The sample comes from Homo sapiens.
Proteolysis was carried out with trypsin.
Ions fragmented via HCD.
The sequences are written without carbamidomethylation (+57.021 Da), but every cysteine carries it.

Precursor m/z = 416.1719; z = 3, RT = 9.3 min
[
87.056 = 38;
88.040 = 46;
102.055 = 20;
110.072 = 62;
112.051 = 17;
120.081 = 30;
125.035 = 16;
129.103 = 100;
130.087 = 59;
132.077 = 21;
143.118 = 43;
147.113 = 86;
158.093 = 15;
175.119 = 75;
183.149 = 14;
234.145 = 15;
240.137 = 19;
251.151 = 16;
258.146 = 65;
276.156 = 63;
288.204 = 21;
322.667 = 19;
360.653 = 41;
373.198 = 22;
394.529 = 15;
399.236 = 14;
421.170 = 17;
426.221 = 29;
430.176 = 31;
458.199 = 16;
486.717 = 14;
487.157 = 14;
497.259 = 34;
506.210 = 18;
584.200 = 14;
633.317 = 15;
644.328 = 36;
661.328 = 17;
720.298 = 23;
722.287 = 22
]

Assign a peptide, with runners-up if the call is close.
- NCIHTDDDEK	99%

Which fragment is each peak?
a1 = 87.056, Imm-D = 88.040, Imm-E = 102.055, Imm-H = 110.072, y1-H2O = 129.103, y1-NH3 = 130.087, y1 = 147.113, y2-H2O = 258.146, y2 = 276.156, y7-H2O++ = 421.170, y7++ = 430.176, y8++ = 486.717, y4 = 506.210, y6 = 722.287

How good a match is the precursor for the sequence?
Expected m/z 416.1717; deviation +0.6 ppm.

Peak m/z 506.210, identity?
m/z 506.210 = y4; the last 4 residues (DDEK), charge 1+.